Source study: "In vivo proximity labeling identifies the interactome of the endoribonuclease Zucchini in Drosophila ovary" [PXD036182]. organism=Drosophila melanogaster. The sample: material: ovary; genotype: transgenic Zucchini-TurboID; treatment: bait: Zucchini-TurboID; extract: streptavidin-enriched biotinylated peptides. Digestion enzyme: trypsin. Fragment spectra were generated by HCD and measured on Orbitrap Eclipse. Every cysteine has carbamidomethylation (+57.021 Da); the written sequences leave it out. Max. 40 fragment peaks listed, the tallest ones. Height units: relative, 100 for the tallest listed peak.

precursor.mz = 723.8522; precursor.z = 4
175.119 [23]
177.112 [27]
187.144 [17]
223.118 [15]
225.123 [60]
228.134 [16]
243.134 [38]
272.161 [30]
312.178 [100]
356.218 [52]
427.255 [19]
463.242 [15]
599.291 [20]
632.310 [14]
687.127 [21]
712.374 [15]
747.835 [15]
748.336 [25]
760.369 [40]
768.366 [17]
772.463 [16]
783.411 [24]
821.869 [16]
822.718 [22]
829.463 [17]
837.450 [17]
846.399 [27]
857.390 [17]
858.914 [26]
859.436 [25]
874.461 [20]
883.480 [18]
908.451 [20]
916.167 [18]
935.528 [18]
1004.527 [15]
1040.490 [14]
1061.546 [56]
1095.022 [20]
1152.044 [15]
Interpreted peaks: {"175.119": "y1 +R", "312.178": "y2 +H", "599.291": "y5 +ATD", "712.374": "y6 +I", "783.411": "y7 +A", "858.914": "y15++", "908.451": "y16++ +V", "1095.022": "y20++", "1152.044": "y21++ +N", "768.366": "y21+++", "822.718": "y22+++ +Y", "846.399": "y23+++ +A", "243.134": "b2 +(ac)-SI", "356.218": "b3 +L", "427.255": "b4 +A", "225.123": "b2-H2O", "859.436": "b16-H2O++"}
Match: (ac)-SILAYNGGCVVAM(ox)RGKDCVAIATDHR
Assignment confidence: 0.90
Mods: acetylation on the N-terminus and oxidation on M13; Precursor error: -1.5 ppm; Cleavages seen: 12 of 25; Source protein: Proteasome subunit beta type-3 (Prosbeta3, Q9XYN7); Location: 2-27; Taxon: Drosophila melanogaster